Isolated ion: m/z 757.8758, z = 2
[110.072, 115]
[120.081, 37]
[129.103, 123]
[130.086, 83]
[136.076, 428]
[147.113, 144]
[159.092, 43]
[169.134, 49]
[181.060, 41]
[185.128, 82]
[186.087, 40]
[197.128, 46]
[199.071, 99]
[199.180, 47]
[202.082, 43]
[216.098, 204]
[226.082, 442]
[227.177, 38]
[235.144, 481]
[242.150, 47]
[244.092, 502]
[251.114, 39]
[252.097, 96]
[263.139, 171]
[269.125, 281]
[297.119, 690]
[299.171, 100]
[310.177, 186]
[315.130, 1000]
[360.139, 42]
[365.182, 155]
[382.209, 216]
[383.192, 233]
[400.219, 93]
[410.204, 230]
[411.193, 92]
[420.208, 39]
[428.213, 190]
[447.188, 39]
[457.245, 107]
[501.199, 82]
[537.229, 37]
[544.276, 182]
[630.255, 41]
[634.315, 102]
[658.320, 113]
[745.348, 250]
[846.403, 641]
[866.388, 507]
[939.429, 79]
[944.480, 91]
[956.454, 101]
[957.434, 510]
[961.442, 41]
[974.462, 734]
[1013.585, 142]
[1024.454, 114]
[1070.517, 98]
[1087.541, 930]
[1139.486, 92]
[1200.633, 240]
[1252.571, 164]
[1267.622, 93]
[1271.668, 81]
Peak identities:
y1: 147.113
y2: 310.177
y3: 457.245
y4: 544.276
y5: 658.320
y6: 745.348
y7: 846.403
y8: 974.462
y9: 1087.541
y10: 1200.633
y11: 1271.668
b2: 244.092
b3: 315.130
b4: 428.213
y1-H2O: 129.103
y1-NH3: 130.086
y8-H2O: 956.454
y8-NH3: 957.434
y9-NH3: 1070.517
b2-H2O: 226.082
b3-H2O: 297.119
b4-H2O: 410.204
b4-NH3: 411.193
a2: 216.098
a4: 400.219
int. AL: 185.128
int. NA: 186.087
int. LL-CO: 199.180
int. SN: 202.082
int. LL: 227.177
int. LQ: 242.150
int. NAL: 299.171
imm F: 120.081
imm Y: 136.076
Matches:
1) ENALLQTSNSFYK - secure, 99%
Modified residues: none
Molecular formula: C67H103N17O23
Precursor mass error: -2.8 ppm
Intensity explained: 70%
Bond coverage: 11 of 12
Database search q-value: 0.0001
Protein's organism: Verticillium dahliae

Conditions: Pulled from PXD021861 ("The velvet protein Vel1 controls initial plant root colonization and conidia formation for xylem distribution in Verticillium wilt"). Material from Verticillium dahliae JR2 was analysed. The sample: strain: JR2; material: mycelium; medium: potato dextrose medium; time: 72 h growth; extract: GFP-Trap affinity pull-down. Digest: trypsin. The data come from Q Exactive HF. Processing: isotope clusters collapsed and converted to charge 1; other peaks left as measured.